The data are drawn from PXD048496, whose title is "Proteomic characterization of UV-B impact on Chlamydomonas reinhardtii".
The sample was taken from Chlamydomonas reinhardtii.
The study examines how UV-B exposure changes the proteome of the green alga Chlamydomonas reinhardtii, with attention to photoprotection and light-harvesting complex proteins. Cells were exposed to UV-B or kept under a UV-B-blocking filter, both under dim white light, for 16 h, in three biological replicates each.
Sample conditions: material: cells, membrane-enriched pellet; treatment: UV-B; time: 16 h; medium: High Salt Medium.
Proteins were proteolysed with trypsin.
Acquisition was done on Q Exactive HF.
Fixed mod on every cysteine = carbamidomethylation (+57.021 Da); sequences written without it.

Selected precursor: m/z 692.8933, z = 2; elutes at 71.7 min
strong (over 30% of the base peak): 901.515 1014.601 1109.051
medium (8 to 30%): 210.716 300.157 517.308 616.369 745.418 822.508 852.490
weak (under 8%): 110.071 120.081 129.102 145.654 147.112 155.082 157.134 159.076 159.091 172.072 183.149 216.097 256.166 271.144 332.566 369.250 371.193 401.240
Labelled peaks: 157.134 a2 | 159.076 int(TG) | 256.166 b3 | 300.157 int(LAD) | 371.193 b4 | 517.308 y5 | 616.369 y6 | 745.418 y7 | 901.515 y9 | 1014.601 y10
Top candidate: ALADLGVEVLTGAR
Probability correct: 90%
Runners-up: none
PTMs: none
Theoretical neutral mass: 1383.7722 Da
Error: -0.1 ppm
Observed mass: 1383.772 Da
Residues the ladder does not order: A1-A3, G6-V7, L10-R14